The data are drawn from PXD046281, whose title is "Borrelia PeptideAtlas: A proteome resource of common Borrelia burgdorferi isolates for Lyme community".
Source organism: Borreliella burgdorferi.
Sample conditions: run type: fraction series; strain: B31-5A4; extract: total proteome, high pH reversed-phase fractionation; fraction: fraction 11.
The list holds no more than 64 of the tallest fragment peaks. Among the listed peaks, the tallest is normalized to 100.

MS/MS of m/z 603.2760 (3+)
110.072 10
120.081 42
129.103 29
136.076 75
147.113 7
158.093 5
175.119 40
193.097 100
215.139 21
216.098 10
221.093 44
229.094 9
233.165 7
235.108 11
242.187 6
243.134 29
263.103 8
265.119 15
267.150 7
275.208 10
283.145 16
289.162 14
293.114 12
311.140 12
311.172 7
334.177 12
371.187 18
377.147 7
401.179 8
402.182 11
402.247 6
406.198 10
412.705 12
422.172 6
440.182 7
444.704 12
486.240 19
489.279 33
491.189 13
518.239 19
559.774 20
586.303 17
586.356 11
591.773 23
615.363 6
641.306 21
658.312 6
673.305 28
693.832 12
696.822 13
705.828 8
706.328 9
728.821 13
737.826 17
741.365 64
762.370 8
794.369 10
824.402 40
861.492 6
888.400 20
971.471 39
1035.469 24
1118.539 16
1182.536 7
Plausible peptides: {"GYLEYFFM[+15.9949]HDSIGGR": "99%"}
Molecular formula: C83H114N20O24S | Precursor mass error: +1.4 ppm | Explained intensity: 81% | Cleavages seen: 11 of 14 | Order not fixed by the main ion series: G1-Y2, H9-D10
Interpreted peaks: 193.097 is a2, 136.076 is imm(Y), 741.365 is y7, 221.093 is b2, 120.081 is imm(F), 824.402 is y8-CH4SO, 175.119 is y1, 971.471 is y9-CH4SO, 489.279 is y5, 243.134 is internal-LE, 673.305 is y11^2, 1035.469 is y9, 591.773 is y10^2, 215.139 is internal-LE-CO, 641.306 is y11-CH4SO^2, 888.400 is y8, 559.774 is y10-CH4SO^2, 518.239 is y9^2, 486.240 is y9-CH4SO^2, 371.187 is y7^2, 737.826 is y12^2, 283.145 is internal-YF-CO, 1118.539 is y10-CH4SO, 265.119 is internal-EY-CO, 289.162 is y3, 728.821 is y12-H2O^2, 293.114 is internal-EY, 311.140 is internal-YF, 334.177 is b3, 444.704 is y8^2, 412.705 is y8-CH4SO^2, 406.198 is internal-YLE, 110.072 is imm(H), 794.369 is y13^2, 706.328 is y12-CH4SO^2+i, 762.370 is y13-CH4SO^2, 705.828 is y12-CH4SO^2, 440.182 is internal-EYF, 1182.536 is y10, 402.247 is y4, 422.172 is internal-EYF-H2O, 158.093 is y1-NH3